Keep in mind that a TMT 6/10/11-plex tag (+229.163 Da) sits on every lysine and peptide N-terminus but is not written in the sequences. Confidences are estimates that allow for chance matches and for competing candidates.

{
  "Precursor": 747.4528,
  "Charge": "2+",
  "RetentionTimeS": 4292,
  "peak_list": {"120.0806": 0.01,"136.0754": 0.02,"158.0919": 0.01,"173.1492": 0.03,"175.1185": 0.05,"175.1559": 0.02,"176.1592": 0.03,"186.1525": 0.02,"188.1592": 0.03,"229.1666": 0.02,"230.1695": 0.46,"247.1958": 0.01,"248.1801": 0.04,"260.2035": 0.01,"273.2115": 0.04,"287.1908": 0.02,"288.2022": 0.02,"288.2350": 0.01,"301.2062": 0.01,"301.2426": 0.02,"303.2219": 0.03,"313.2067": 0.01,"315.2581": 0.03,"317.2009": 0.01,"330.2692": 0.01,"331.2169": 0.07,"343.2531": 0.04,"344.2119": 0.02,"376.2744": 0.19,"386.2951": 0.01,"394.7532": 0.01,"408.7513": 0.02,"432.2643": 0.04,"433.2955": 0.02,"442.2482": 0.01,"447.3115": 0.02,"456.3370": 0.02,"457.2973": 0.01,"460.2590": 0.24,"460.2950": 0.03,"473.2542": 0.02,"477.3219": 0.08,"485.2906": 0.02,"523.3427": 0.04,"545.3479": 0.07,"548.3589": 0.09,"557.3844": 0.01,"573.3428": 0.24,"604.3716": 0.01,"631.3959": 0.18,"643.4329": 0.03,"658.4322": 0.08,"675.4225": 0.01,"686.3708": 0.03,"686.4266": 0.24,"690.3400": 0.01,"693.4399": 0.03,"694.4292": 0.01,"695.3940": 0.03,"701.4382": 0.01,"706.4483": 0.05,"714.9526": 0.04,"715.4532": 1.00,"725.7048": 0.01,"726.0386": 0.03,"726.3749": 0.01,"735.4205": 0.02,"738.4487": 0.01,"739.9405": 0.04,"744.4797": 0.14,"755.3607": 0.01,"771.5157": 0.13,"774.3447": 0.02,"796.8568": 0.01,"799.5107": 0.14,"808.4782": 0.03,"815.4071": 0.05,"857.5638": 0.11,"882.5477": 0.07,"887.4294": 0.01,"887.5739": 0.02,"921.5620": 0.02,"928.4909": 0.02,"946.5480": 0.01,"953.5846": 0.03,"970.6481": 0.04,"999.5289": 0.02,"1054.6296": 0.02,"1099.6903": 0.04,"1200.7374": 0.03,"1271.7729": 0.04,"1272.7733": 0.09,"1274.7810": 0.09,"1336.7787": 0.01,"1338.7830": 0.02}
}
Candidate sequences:
#1 TEIIIM[+15.9949]ATK (0.99)
Elemental formula: C61[13C]8H122N12[15N]2O19S
Mass error: -2.0 ppm
Bonds covered: 8 of 8
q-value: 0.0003
Precursor neutral mass: 1492.891 Da
What each peak is: 230.1695 tag ion | 303.2219 a1 | 331.2169 b1 | 376.2744 y1 | 432.2643 a2 | 442.2482 b2-H2O | 460.2590 b2 | 460.2950 y2-NH3 | 477.3219 y2 | 545.3479 a3 | 548.3589 y3 | 573.3428 b3 | 631.3959 y4-CH4SO | 658.4322 a4 | 686.4266 b4 | 695.3940 y4 | 715.4532 precursor-CH4SO++ | 738.4487 precursor-H2O++ | 744.4797 y5-CH4SO | 771.5157 a5 | 799.5107 b5 | 808.4782 y5 | 857.5638 y6-CH4SO | 882.5477 b6-CH4SO | 921.5620 y6 | 946.5480 b6 | 953.5846 b7-CH4SO | 970.6481 y7-CH4SO | 1054.6296 b8-CH4SO | 1099.6903 y8-CH4SO

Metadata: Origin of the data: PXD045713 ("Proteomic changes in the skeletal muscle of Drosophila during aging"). Organism: Drosophila melanogaster. Recorded for this sample: run type: fraction series; strain: w1118; material: thorax (skeletal muscle), male; mixed conditions: age 1 week and 8 weeks; fraction: 4. Protease: trypsin. Which instrument and fragmentation? Orbitrap Fusion and HCD.